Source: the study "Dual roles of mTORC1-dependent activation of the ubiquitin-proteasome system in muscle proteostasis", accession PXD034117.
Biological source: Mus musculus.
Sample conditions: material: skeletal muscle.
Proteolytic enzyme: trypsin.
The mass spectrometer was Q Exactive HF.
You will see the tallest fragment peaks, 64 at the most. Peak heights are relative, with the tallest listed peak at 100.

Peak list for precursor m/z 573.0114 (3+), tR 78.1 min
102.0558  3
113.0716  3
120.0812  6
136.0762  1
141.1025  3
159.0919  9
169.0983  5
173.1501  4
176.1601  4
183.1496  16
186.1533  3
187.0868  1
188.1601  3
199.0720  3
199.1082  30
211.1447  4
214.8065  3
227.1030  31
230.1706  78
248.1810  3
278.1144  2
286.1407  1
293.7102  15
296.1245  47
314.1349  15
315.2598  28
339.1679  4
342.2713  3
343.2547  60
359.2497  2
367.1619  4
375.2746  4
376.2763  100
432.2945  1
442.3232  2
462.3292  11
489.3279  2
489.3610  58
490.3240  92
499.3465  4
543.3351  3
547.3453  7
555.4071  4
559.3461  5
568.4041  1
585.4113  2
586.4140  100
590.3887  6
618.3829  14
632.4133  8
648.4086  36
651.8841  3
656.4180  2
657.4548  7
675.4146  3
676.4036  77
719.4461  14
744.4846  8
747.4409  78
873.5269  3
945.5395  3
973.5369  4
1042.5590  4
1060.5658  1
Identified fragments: 376.2763 [y1 +K[TMT6plex]], 489.3610 [y2 +L], 586.4140 [y3 +P], 293.7102 [y3++], 657.4548 [y4 +A], 744.4846 [y5 +S], 873.5269 [y6 +E], 343.2547 [b1 +[TMT6plex]-I], 490.3240 [b2 +F], 676.4036 [b3 +W], 747.4409 [b4 +A], 973.5369 [b6 +PE], 1060.5658 [b7 +S], 359.2497 [y1-NH3], 568.4041 [y3-H2O], 1042.5590 [b7-H2O], 315.2598 [a1], 462.3292 [a2], 648.4086 [a3], 719.4461 [a4], 945.5395 [a6], 141.1025 [internal AP-CO], 169.0983 [internal AP], 183.1496 [internal PL-CO], 199.1082 [internal PE-CO], 211.1447 [internal PL], 227.1030 [internal PE], 296.1245 [internal PES-H2O], 314.1349 [internal PES], 102.0558 [imm. E], 120.0812 [imm. F], 159.0919 [imm. W], 230.1706 [whole tag]
Candidate: [TMT6plex]-IFWAPESAPLK[TMT6plex] - confident, 99%
Mods: a TMT 6/10/11-plex tag on the N-terminus and a TMT 6/10/11-plex tag on K11 | Theoretical neutral mass: 1716.0016 Da | Share of listed intensity explained: 89% | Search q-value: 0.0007 | From protein: Cofilin-2 (Cfl2, P45591) | Protein positions: 102-112